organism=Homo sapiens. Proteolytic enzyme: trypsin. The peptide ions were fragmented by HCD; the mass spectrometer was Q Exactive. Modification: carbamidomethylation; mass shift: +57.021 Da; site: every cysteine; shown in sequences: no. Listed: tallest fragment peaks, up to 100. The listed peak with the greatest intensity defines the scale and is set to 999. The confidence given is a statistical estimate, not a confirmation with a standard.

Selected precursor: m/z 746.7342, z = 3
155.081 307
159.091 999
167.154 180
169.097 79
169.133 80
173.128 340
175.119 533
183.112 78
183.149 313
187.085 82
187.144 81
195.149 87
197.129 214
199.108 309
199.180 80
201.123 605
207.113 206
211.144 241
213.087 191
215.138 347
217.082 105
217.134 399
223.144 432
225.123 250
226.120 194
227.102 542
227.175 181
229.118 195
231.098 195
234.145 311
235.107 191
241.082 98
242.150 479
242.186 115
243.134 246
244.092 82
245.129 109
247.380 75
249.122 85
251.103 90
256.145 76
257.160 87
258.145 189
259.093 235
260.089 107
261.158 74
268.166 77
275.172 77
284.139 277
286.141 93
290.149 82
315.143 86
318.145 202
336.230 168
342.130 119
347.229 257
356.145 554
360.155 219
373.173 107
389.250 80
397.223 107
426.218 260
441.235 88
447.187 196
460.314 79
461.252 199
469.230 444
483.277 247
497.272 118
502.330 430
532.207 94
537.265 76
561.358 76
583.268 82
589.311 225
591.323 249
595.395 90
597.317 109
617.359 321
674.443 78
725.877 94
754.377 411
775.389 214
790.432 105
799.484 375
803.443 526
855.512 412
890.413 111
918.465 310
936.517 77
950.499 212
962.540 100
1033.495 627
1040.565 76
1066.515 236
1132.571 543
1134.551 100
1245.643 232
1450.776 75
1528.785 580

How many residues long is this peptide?
Number of residues: 18.

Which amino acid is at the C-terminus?
Arginine (R).

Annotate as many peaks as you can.
175.119,y1
389.250,y3
502.330,y4
617.359,y5
803.443,y6
918.465,y7
1033.495,y8
1132.571,y9
1245.643,y10
1528.785,y12
211.144,b2
469.230,b4
497.272,b8^2+
790.432,b7-NH3
183.149,a2
441.235,a4
356.145,internal-PEE
397.223,internal-PWL
159.091,W immonium

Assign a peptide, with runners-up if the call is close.
IPEELKPWLVDDWDLITR
Confidence: very strong

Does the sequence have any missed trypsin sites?
There are none.

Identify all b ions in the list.
b2, b4 and b8.

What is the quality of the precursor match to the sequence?
Theory gives m/z 746.7317; the error is then +3.4 ppm.

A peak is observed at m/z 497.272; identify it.
m/z 497.272 corresponds to b8^2+, i.e. the first 8 residues (IPEELKPW), charge 2+.